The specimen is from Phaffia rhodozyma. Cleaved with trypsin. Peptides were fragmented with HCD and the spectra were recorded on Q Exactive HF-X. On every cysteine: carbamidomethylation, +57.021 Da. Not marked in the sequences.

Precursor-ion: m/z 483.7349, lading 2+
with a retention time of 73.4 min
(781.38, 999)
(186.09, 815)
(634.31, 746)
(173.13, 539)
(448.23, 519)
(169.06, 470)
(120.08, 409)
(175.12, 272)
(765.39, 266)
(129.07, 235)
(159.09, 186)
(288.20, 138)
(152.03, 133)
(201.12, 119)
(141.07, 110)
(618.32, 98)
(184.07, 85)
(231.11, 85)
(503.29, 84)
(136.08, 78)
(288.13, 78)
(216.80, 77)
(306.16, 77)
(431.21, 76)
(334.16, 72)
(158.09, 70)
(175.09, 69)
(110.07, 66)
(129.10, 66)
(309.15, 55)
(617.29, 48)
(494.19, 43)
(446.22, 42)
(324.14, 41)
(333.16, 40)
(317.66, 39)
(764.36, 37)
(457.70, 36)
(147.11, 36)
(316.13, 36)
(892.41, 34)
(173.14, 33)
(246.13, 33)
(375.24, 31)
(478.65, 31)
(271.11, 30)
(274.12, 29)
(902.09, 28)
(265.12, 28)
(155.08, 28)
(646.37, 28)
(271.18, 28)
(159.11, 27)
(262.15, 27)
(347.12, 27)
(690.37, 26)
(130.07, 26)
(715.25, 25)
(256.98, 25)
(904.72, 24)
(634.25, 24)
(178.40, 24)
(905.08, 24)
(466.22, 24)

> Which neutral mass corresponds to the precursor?
It is 965.455 Da, since (m/z − 1.00728) × 2 gives that value.

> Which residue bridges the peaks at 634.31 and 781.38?
Peak-to-peak difference 147.07; matches phenylalanine (F), residue mass 147.07.

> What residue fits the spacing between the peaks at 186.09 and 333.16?
A gap of 147.07 fits phenylalanine (F), residue mass 147.07.

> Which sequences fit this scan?
GQFWCIR (99%)

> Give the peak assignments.
  120.08 immonium F
  158.09 a2
  159.09 immonium W
  169.06 b2-NH3
  175.12 y1
  186.09 b2
  246.13 int. CI-CO
  271.18 y2-NH3
  274.12 int. CI
  288.20 y2
  306.16 int. FW-CO
  309.15 y4-NH3^2
  316.13 b3-NH3
  317.66 y4^2
  333.16 b3
  334.16 int. FW
  347.12 int. WC
  431.21 y3-NH3
  448.23 y3
  494.19 int. FWC
  617.29 y4-NH3
  634.31 y4
  764.36 y5-NH3
  781.38 y5
  892.41 y6-NH3

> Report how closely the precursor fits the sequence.
Error in ppm: +1.1 (calculated m/z 483.7344).

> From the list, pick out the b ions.
b2 and b3.